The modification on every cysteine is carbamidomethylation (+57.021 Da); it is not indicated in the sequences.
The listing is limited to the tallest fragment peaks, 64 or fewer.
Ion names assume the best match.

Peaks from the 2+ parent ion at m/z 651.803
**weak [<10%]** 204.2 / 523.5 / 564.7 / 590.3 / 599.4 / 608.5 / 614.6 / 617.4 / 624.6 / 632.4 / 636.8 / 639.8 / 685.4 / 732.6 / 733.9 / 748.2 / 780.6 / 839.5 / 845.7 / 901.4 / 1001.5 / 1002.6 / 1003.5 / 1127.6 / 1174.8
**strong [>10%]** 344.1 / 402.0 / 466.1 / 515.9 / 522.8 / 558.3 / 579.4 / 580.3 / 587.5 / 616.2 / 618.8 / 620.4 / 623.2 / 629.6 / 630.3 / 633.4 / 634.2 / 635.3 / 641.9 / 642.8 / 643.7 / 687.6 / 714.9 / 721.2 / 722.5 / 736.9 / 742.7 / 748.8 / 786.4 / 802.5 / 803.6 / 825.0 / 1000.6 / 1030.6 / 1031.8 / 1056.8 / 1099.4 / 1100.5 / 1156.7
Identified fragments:
204.2 y2
344.1 a3
402.0 y7++ or y4
522.8 y9++
558.3 y5
616.2 b5
642.8 p-H2O++
687.6 y6
802.5 y7
901.4 b7
1000.6 b8
1099.4 b9
1100.5 b9 isotope
Call: (-17.03)-CDLEDERVVGK [99%]
Chemical formula: C53H87N15O21S
Intensity explained: 21%
Order taken from the database: C1-D2, L3-E4, G10-K11

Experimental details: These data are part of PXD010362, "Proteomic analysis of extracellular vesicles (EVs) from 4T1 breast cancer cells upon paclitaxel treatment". The sample material stems from Mus musculus. Conditions of this sample: strain: 4T1; material: extracellular vesicles; treatment: vehicle (cremophor); time: 72 h; medium: EV-depleted medium with 5% FBS. Tandem mass spectra were obtained on LTQ Orbitrap Elite. Low-resolution MS/MS; allow 0.5 m/z on fragment masses.